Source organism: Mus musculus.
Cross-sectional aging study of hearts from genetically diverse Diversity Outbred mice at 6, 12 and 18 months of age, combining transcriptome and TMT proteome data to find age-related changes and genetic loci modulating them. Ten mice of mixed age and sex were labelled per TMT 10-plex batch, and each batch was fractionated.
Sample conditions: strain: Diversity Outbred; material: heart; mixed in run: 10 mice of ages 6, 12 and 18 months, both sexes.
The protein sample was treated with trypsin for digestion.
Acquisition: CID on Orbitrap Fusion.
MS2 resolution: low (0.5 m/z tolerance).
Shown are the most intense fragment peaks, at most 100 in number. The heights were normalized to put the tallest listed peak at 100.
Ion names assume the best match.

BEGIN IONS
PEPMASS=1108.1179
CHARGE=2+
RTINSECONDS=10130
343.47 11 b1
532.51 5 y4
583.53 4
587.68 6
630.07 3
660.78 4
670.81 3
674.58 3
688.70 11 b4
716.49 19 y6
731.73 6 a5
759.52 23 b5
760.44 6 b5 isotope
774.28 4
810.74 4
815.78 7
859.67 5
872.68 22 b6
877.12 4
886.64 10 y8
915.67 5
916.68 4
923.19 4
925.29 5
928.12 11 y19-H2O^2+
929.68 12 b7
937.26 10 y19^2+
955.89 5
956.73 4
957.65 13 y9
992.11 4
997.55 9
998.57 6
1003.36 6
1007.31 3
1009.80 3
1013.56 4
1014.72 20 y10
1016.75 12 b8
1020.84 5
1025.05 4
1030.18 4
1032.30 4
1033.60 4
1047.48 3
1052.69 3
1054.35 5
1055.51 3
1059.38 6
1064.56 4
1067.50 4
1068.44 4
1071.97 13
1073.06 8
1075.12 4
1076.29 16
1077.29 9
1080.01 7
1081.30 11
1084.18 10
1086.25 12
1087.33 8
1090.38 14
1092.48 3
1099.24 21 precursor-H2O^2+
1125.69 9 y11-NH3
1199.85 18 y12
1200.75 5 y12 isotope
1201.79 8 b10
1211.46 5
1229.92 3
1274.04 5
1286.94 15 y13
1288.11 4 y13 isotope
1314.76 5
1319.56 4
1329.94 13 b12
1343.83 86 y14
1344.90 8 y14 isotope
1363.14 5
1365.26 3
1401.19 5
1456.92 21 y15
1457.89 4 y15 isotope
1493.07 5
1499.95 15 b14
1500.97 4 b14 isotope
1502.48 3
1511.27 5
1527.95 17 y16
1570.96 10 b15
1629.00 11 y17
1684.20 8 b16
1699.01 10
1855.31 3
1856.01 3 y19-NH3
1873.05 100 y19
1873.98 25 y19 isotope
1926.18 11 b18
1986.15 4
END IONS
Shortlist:
- (tmt)-LPFTALGSGQGAAVALLEDR (0.99)
Modified residues: a TMT 6/10/11-plex tag on the N-terminus; Calculated monoisotopic mass: 2214.2211 Da; Precursor mass error: +0.1 ppm; Matched intensity: 64%; Cleavages seen: 14 of 19; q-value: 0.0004; Residues whose order the peaks leave open: P2-F3, G9-Q10, A13-V14, L17-E18, D19-R20